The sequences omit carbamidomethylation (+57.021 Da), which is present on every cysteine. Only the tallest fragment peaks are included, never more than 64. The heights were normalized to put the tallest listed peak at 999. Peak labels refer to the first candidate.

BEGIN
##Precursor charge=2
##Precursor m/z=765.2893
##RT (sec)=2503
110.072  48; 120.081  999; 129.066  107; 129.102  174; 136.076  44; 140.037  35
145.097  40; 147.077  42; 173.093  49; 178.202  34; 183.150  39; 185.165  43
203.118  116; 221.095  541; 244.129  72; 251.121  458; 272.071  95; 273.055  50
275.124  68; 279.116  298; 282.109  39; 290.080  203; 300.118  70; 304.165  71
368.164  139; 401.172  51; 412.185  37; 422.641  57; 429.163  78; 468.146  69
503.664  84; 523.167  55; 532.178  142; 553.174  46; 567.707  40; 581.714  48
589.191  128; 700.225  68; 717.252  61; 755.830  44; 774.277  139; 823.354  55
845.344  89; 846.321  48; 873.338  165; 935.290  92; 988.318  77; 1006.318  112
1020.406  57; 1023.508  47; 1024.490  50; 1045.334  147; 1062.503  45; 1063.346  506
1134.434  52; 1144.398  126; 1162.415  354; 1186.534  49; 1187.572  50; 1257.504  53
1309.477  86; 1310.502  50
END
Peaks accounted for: y(2) +MA (221.095), y(3) +F (368.164), b(2) +EC (290.080), b(5) +PSD (589.191), b(8) +ECG (935.290), b(9) +A (1006.318), b(10) +G (1063.346), b(11) +V (1162.415), b(12) +F (1309.477), b(2)-H2O (272.071), b(6)-H2O (700.225), b(9)-H2O (988.318), b(10)-H2O (1045.334), b(11)-H2O (1144.398), GA internal (129.066), FM-CO internal (251.121), FM internal (279.116), PSD-H2O internal (282.109), PSD internal (300.118), GVF internal (304.165), PSDE internal (429.163), imm(F) (120.081)
Putative peptide: ECPSDECGAGVFMA - confident
Modifications: only the fixed ones
Chemical formula: C61H92N16O24S3
Monoisotopic mass: 1528.5633 Da
Precursor mass error: +0.5 ppm
Share of listed intensity explained: 65%
Bond coverage: 7 of 13
Protein: Ubiquitin-ribosomal protein eS31 fusion protein (RPS27A, P62979)
Residues: 120-133
Residues whose order the peaks leave open: E1-C2, P3-D5, E6-G8, M13-A14

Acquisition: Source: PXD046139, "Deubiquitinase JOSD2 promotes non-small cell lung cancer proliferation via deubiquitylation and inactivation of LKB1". Sample organism: Homo sapiens. Proteolytic enzyme: trypsin. Mass spectrometer Q Exactive Plus, fragmentation HCD.